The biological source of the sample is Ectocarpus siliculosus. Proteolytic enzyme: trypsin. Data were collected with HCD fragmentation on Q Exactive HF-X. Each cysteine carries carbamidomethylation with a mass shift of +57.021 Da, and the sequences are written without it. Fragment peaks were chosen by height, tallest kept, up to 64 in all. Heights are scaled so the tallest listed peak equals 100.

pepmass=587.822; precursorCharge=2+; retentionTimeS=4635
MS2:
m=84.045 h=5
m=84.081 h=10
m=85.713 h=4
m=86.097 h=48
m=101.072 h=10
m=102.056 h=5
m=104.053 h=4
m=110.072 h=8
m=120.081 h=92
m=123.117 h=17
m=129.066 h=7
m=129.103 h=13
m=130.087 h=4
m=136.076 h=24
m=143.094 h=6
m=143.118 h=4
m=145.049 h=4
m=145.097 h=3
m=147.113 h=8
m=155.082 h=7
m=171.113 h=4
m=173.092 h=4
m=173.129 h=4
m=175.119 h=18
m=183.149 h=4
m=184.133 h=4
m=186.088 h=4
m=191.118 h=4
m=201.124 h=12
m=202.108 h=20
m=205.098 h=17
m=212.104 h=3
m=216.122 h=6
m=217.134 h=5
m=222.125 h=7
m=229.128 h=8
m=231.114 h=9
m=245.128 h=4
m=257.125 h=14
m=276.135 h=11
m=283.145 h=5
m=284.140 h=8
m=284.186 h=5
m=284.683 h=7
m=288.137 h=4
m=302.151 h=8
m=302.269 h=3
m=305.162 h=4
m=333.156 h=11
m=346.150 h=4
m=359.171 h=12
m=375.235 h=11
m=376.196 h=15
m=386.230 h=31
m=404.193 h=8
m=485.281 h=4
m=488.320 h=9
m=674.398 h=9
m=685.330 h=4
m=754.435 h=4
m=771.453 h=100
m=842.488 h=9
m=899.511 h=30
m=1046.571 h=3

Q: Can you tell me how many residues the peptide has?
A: The peptide is 11 residues long.

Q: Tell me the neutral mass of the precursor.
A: 1173.629 Da, found by subtracting 1.00728 from the m/z and multiplying the difference by 2.

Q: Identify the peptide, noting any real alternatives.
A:
1. GAFGAPWISLR [near certain, 99%]

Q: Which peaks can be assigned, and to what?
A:
86.097  L/I immonium
101.072  a2
120.081  F immonium
129.066  b2
173.129  IS-CO internal
175.119  y1
201.124  IS internal
205.098  FG internal
276.135  b3
284.140  PW internal
305.162  a4
333.156  b4
375.235  y3
376.196  a5
386.230  y6^2+
404.193  b5
488.320  y4
674.398  y5
771.453  y6
842.488  y7
899.511  y8
1046.571  y9

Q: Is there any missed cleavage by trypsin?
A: No missed sites.